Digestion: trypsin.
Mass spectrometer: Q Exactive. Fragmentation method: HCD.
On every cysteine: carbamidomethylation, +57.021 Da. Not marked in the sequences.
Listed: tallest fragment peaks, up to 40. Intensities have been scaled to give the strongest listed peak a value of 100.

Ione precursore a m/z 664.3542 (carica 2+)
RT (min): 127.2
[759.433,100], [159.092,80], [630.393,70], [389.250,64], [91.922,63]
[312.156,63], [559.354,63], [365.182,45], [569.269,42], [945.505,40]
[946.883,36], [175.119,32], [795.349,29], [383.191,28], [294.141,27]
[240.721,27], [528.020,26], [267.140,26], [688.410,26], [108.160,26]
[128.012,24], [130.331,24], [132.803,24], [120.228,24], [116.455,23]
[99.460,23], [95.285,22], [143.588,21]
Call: [Gln->pyro-Glu]-QLSAWEAGILTR, almost certain, 99%
Mods: cyclisation to pyroglutamate on the N-terminus
Chemical formula: C60H94N16O18
Backbone bonds with an ion: 7 of 11
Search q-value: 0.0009
Precursor neutral mass: 1326.694 Da
Residues the ladder does not order: Q1-S3, G8-I9, L10-T11
Interpreted peaks:
y1 +R 175.119
y3 +LT 389.250
y5 +GI 559.354
y6 +A 630.393
y7 +E 759.433
y8 +W 945.505
b3 +[Gln->pyro-Glu]-QLS 312.156
b4 +A 383.191
b5 +W 569.269
b3-H2O 294.141
b4-H2O 365.182
imm. W 159.092